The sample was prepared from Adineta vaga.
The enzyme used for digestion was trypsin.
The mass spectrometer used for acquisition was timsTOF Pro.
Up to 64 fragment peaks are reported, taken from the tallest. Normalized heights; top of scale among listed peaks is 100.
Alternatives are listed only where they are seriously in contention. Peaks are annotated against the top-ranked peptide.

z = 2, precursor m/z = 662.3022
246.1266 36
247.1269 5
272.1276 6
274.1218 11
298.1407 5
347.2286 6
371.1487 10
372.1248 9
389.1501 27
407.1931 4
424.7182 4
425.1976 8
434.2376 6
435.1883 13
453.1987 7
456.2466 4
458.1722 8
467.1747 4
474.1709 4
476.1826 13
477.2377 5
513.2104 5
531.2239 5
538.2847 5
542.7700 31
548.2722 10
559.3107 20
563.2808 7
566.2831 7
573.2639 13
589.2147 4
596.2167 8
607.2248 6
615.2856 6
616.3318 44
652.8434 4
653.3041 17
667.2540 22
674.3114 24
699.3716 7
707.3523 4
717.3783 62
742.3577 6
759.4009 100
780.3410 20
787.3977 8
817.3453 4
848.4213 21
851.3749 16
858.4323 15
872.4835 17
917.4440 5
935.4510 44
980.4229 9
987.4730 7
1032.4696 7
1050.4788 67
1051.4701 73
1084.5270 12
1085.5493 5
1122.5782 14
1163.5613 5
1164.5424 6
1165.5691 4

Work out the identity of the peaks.
y(3) +ISK 347.2286
y(5) +PD 559.3107
y(6) +G 616.3318
y(7) +T 717.3783
y(8) +M 848.4213
y(8)^2 424.7182
y(9) +S 935.4510
y(10) +D 1050.4788
y(11) +L 1163.5613
b(2) +C(+57.02)L 274.1218
b(3) +D 389.1501
b(4) +S 476.1826
b(5) +M 607.2248
y(7)-18 699.3716
y(9)-18 917.4440
y(10)-18 1032.4696
b(4)-18 458.1722
b(5)-18 589.2147
a(2) 246.1266
parent-18^2 653.3041

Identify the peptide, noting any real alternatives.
{"C(+57.02)LDSMTGPDISK": "almost certain, 99%"}